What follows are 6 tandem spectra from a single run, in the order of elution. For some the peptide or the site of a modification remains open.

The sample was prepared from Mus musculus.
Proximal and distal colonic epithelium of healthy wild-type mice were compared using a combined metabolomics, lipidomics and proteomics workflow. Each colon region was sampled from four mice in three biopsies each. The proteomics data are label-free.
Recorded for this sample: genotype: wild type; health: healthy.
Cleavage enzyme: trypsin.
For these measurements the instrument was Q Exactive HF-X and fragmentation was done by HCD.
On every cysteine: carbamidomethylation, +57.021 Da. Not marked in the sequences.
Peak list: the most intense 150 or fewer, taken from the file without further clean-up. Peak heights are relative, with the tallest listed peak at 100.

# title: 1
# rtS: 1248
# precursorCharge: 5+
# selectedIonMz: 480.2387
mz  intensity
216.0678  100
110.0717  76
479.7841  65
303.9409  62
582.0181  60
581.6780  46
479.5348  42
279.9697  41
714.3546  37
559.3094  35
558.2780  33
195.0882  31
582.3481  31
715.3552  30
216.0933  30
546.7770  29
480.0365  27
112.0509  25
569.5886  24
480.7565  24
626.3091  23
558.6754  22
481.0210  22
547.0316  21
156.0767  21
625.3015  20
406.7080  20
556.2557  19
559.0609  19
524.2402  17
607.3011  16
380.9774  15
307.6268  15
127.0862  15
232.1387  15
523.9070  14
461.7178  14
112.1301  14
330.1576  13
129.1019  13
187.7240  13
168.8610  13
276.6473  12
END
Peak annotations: nothing assigned
Assignment: no peptide assigned

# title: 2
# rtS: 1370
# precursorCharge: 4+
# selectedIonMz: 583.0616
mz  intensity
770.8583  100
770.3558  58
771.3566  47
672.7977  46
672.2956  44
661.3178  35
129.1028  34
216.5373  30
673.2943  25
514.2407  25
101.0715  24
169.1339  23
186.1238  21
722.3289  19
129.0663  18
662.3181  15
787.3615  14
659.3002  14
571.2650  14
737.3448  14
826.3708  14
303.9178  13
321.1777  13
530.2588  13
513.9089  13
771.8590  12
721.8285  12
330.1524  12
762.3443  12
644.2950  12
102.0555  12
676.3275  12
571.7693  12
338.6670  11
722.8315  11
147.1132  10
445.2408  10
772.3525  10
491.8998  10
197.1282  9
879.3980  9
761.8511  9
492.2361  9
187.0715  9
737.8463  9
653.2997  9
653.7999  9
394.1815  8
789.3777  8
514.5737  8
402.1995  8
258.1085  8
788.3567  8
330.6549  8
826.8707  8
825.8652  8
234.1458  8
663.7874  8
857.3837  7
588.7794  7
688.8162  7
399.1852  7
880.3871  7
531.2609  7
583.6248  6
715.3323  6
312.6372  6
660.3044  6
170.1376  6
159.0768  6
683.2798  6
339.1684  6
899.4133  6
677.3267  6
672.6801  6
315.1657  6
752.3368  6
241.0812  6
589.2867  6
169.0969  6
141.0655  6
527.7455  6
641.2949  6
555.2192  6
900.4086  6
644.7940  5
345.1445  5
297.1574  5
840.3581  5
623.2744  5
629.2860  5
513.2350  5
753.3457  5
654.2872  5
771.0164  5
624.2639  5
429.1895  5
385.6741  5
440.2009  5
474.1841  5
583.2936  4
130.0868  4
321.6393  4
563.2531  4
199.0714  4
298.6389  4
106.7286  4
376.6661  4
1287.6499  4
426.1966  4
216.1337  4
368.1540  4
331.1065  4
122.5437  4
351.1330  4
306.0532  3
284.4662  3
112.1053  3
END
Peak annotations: nothing assigned
Assignment: unknown

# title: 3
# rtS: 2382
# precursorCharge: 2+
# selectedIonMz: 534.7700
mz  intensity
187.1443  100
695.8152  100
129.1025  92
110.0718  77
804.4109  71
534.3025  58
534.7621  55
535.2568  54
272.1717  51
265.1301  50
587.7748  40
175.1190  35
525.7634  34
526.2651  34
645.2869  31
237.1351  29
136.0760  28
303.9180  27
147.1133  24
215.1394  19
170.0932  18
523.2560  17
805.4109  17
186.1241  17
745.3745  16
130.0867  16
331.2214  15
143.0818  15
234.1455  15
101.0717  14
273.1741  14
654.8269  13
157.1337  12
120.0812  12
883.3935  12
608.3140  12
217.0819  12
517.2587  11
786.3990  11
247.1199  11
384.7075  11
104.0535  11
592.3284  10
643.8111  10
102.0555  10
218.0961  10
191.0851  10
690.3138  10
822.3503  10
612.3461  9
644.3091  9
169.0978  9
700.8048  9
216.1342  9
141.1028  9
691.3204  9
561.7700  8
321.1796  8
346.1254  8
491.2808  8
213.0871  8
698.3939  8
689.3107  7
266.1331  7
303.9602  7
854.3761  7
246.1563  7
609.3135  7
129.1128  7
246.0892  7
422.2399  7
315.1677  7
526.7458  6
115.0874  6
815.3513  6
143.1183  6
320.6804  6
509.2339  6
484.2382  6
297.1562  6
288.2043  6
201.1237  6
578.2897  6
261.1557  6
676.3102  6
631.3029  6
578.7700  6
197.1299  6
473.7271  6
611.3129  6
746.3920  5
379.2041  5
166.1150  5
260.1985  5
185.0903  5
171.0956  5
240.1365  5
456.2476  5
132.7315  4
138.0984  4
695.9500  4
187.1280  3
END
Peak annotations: nothing assigned
Assignment: unassigned

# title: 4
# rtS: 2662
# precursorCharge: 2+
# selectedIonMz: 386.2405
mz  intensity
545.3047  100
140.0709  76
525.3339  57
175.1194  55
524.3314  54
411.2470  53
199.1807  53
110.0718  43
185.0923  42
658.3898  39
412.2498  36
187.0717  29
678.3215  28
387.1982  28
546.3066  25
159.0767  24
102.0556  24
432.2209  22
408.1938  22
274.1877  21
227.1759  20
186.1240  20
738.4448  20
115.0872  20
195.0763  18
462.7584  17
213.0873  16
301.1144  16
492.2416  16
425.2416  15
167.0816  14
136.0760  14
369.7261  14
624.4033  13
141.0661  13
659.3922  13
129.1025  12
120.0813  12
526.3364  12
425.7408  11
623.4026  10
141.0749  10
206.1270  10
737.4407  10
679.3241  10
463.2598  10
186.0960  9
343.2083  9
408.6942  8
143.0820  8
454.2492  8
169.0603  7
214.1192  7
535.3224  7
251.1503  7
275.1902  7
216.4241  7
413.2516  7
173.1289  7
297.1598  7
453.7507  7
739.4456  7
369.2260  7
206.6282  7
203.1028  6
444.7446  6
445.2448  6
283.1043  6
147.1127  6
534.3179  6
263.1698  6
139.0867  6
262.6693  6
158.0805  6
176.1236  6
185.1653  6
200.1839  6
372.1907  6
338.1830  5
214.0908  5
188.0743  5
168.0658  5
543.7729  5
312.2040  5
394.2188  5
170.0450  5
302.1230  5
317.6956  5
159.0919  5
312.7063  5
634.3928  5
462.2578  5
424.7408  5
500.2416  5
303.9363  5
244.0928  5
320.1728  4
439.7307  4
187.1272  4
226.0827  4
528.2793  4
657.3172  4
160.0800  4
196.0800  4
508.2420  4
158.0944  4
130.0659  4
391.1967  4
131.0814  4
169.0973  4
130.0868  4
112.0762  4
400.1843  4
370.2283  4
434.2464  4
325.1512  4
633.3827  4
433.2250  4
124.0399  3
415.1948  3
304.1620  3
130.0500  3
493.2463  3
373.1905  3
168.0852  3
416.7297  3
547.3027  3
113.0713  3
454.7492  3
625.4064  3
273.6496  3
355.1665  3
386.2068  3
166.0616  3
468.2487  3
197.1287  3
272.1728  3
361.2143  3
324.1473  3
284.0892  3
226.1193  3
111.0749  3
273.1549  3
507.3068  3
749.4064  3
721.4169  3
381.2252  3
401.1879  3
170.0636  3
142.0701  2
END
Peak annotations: nothing assigned
Assignment: no reliable match

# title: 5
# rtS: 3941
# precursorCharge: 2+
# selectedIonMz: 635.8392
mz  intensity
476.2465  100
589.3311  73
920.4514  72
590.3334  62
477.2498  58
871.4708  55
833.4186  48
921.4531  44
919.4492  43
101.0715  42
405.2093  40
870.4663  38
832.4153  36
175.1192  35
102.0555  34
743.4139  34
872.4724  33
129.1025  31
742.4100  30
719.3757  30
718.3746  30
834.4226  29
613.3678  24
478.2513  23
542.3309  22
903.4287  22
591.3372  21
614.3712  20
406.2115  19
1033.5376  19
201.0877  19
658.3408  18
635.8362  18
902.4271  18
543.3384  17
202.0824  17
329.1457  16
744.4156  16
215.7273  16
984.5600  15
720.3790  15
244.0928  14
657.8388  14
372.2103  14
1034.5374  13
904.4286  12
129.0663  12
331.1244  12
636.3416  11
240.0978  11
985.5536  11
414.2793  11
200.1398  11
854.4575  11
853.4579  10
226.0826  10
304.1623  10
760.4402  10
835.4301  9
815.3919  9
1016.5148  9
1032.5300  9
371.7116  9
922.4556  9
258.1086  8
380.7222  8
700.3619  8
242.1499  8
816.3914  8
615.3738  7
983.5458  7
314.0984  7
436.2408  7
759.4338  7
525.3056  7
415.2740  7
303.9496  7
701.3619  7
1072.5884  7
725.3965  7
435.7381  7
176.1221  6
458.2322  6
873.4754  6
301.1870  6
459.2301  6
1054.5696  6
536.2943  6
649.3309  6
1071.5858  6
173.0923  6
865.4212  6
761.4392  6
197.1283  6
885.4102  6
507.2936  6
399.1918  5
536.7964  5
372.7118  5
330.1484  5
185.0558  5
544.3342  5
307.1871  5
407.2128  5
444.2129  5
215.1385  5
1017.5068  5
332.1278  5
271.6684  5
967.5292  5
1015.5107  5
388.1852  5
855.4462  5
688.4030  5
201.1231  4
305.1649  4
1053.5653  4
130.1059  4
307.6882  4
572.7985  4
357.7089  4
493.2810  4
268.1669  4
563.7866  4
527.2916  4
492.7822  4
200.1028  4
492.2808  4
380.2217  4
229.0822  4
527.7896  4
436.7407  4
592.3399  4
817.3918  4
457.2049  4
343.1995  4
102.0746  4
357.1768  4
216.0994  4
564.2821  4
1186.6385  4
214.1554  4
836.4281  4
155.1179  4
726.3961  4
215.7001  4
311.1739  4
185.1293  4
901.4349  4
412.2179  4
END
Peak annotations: nothing assigned
Assignment: not identified
Part of the spectrum fits: KATLQAEQLSNELATER [z=3] - y1 175.12, b2 200.14, b3 301.19, y2 304.16, y3 405.21, y4 476.25, b5 542.33, y5 589.33, b6 613.37, y6 718.37, b7 742.41, y7 832.42, b8 870.47, y8 919.45, b9 983.55, y9 1032.53

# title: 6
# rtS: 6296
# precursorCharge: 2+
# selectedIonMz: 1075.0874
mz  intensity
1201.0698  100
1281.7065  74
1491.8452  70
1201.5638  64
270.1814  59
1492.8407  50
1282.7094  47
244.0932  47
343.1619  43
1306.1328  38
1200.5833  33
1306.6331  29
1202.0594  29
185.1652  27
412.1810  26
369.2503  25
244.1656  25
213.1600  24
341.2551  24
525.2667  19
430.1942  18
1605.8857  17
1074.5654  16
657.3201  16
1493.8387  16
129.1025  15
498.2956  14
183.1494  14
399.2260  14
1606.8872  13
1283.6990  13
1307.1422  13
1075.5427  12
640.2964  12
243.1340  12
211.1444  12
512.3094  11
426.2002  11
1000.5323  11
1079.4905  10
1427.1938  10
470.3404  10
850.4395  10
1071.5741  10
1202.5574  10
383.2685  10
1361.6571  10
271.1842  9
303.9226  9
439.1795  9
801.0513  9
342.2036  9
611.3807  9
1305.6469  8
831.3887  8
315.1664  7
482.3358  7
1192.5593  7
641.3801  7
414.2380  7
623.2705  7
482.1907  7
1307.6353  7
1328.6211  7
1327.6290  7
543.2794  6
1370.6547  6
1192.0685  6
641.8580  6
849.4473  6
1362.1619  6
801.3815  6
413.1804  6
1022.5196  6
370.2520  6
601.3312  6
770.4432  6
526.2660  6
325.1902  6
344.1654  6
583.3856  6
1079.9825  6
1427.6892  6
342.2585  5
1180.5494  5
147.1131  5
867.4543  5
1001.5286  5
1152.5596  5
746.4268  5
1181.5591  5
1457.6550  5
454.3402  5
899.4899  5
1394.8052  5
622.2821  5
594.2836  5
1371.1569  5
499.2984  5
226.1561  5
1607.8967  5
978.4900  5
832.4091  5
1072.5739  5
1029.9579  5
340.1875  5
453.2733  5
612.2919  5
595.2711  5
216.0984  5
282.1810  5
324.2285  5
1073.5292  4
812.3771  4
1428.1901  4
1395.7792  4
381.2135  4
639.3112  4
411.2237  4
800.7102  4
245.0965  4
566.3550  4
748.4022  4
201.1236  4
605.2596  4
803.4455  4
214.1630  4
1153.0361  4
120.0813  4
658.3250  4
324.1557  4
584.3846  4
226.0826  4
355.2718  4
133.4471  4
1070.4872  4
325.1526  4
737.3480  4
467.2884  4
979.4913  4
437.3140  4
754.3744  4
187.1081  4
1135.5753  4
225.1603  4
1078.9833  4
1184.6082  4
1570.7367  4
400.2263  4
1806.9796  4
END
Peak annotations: nothing assigned
Assignment: unidentified
Part of the spectrum fits: NEVSLNPLPLATEEGNPLLK [z=2] - y1 147.11, b2 244.09, b3 343.16, b4 430.19, b5 543.28, b6 657.32, b7 754.37, y7 770.44, b8 867.45, y9 1000.53, y10 1071.57, y12 1281.71, y14 1491.85, y15 1605.89